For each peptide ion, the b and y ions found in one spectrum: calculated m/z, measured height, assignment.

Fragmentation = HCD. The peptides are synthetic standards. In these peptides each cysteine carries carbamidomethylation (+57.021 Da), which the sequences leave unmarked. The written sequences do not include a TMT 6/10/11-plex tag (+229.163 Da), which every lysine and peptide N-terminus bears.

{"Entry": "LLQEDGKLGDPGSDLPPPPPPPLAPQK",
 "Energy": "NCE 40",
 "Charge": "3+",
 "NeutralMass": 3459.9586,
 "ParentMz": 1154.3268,
 "masses": [301.1972,336.7157,343.2543,376.2757,441.7841,456.3383,490.3105,504.3343,538.8369,584.3969,587.3633,601.3871,621.8765,635.8896,672.4242,678.4186,684.4161,706.9293,713.4395,764.4427,785.5082,828.4664,841.4799,882.5610,884.9959,885.4879,942.5094,979.6138,999.0514,1047.5778,1076.6665,1096.1041,1173.7194,1242.7458,1270.7721,1355.8298,1367.8248,1412.8513,1527.8783,1884.0115],
 "heights": [40,20,210,180,60,130,519,40,360,100,270,999,60,100,270,60,30,40,70,959,60,280,30,320,20,40,480,629,80,50,549,10,340,100,100,40,10,20,190,30],
 "annotation": ["y3++","y4++","b1+","y1+","y6++","b2+","y7++","y2+","y8++","b3+","y9++","y3+","b7++","y10++","y4+","b8++","y11++","b9++","b4+","b10++","y5+","b5+","b12++","y6+","b13++","b6+","b14++","y7+","b15++","b16++","y8+","b17++","y9+","b7+","y10+","b8+","y11+","b9+","b10+","b14+"]}

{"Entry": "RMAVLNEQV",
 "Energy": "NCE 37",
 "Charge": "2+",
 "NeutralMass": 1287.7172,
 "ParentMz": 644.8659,
 "masses": [118.0863,246.1448,344.2123,375.1874,386.2713,400.7543,457.7758,522.2971,586.3264,588.3489,687.4174,800.5014,914.5443,1043.5869],
 "heights": [50,100,170,30,110,210,639,999,699,140,230,220,320,260],
 "annotation": ["y1+","y2+","b4++","y3+","b1+","b5++","b6++","b7++","b8++","b3+","b4+","b5+","b6+","b7+"]}

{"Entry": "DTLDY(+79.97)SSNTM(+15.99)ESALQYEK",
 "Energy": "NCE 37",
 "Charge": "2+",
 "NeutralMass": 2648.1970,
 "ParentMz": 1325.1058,
 "masses": [345.1971,376.2757,446.2448,505.3183,559.3289,668.3817,674.3558,796.4402,909.5243,917.3855,980.5614,1004.4175,1067.5934,1091.4496,1196.6360,1205.4924],
 "heights": [480,709,280,380,180,450,999,290,190,140,150,100,230,60,100,100],
 "annotation": ["b1+","y1+","b2+","y2+","b3+","y3+","b4+","y4+","y5+","b5+","y6+","b6+","y7+","b7+","y8+","b8+"]}

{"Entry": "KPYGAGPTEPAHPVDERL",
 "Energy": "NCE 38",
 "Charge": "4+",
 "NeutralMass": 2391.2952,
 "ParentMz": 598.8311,
 "masses": [132.1019,288.2030,294.2177,316.1741,364.7005,417.2456,424.2757,433.2299,452.7865,488.3050,516.8157,532.2725,555.6436,565.3422,587.4281,615.8660,631.3409,659.3596,680.3873,709.3572,728.3937,728.9136,764.4322,847.5442,865.4526,904.5657,936.4897,975.6028,1032.6243,1033.5425,1230.7247,1359.7672],
 "heights": [10,110,120,10,160,669,40,90,80,160,490,130,40,40,240,390,110,50,919,20,999,290,260,10,60,20,30,40,50,60,10,20],
 "annotation": ["y1+","y2+","b1++","y5++","y6++","y3+","b3++","y7++","b4++","b5++","b6++","y4+","b12+++","b7++","b1+","b8++","y5+","b15+++","b9++","y13++","y6+","b10++","b11++","b3+","y7+","b4+","y8+","b5+","b6+","y9+","b8+","b9+"]}